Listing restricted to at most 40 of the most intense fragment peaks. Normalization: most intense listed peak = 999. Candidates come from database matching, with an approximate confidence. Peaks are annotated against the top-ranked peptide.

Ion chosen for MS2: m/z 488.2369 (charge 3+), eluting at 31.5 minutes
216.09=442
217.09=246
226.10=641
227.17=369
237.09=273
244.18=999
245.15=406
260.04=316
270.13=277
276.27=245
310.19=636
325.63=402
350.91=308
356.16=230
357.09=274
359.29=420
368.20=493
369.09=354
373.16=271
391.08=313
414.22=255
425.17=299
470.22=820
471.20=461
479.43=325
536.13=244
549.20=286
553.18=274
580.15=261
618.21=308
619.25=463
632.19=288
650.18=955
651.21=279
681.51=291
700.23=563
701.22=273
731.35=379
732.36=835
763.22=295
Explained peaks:
310.19,y2 +YK
425.17,y3 +D
553.18,y4 +Q
700.23,y5 +F
350.91,y5 2+
681.51,y10 2+
650.18,b5
325.63,b5 2+
763.22,b6 +L
536.13,y4-NH3
632.19,b5-H2O
373.16,b6-H2O 2+
237.09,a2
651.21,b5 M+1
701.22,y5 M+1
ID: TYRNDLFQDYK (confidence 99%)
Formula: C66H95N17O21; Precursor mass error: +0.0 ppm; Share of listed intensity explained: 35%; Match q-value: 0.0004; Observed mass: 1461.689 Da

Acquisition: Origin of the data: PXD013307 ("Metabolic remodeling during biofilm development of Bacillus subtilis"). Sample source (organism): Bacillus subtilis subsp. subtilis NCIB 3610 = ATCC 6051 = DSM 10. Sample details: strain: NCIB 3610; material: pellicle biofilm cells; time: 32 h. The peptides come from proteins digested with trypsin. Fragmentation type: HCD. Fragments were measured at unit resolution, so match them within 0.5 m/z.